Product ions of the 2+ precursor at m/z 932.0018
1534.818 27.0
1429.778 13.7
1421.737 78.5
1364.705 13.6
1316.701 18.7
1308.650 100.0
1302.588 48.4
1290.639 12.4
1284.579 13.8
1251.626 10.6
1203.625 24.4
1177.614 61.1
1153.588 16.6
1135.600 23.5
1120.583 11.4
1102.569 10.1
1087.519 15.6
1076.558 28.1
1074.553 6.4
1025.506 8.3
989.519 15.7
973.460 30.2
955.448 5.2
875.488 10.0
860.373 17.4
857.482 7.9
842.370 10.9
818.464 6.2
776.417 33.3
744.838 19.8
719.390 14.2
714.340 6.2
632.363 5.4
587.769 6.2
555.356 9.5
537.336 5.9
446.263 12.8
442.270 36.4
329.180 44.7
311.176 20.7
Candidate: NTLLIMTSNVGSSVIE[Carbamidomethyl]K
Confidence: 55%
Other contenders: NTLLIMTSNVGSSVIEK[Carbamidomethyl], 15%
Fragment ions (first sequence):
  311.176 b3-H2O
  329.180 b3
  442.270 b4
  446.263 y3
  537.336 b5-H2O
  555.356 b5
  632.363 y5
  719.390 y6
  776.417 y7
  857.482 y8-H2O
  875.488 y8
  989.519 y9
  1076.558 y10
  1177.614 y11
  1290.639 y12-H2O
  1308.650 y12
  1421.737 y13
  1534.818 y14

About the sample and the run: Sample species: Arabidopsis thaliana. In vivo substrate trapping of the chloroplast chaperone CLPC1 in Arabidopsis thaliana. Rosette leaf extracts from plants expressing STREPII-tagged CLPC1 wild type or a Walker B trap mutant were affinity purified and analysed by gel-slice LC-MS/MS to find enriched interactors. Sample conditions: material: rosette leaf, StrepTactin affinity eluate. The proteins had been digested by trypsin. Acquisition was done on Q Exactive.